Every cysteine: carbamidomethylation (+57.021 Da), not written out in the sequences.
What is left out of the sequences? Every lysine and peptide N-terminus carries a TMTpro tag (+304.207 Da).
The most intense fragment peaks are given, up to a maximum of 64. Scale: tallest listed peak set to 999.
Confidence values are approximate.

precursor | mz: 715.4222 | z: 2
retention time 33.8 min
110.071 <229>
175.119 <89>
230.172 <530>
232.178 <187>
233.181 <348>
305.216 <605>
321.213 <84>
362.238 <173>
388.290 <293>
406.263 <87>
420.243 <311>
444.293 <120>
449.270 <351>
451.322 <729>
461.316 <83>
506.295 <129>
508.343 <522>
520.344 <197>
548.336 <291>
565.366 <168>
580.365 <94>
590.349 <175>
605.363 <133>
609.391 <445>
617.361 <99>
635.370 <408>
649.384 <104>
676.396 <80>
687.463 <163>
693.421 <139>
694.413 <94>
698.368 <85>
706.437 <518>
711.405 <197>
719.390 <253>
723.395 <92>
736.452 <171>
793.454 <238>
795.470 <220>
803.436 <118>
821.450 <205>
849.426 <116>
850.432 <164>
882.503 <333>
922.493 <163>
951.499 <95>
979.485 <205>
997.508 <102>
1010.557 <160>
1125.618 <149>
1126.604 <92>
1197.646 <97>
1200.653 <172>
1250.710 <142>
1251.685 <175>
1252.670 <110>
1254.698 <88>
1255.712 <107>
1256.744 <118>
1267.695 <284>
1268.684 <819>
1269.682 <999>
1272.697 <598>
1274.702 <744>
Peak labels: 451.322: y1+, 508.343: y2+, 609.391: y3+, 795.470: y4+, 882.503: y5+, 362.238: b1+, 449.270: b2+, 548.336: b3+, 635.370: b4+, 821.450: b5+, 922.493: b6+, 617.361: b4-H2O+, 803.436: b5-H2O+, 520.344: a3+, 793.454: a5+, 305.216: cleaved tag
Ranked matches:
1. GSVSWTGK (very strong)
PTMs: only the fixed ones | Calculated monoisotopic mass: 1428.8222 Da | Share of listed intensity explained: 33% | Bond coverage: 7 of 7 | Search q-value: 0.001 | Protein: Histone-lysine N-methyltransferase, H3 lysine-79 specific (DOT1L, Q8TEK3) | Protein's organism: Homo sapiens | Neutral mass: 1428.830 Da | Order not shown by the fragments: none

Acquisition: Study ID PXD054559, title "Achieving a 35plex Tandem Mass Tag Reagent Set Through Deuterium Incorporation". Sample origin: Homo sapiens. The sample: material: cells. Proteolysis was carried out with trypsin. The spectra were recorded with HCD fragmentation.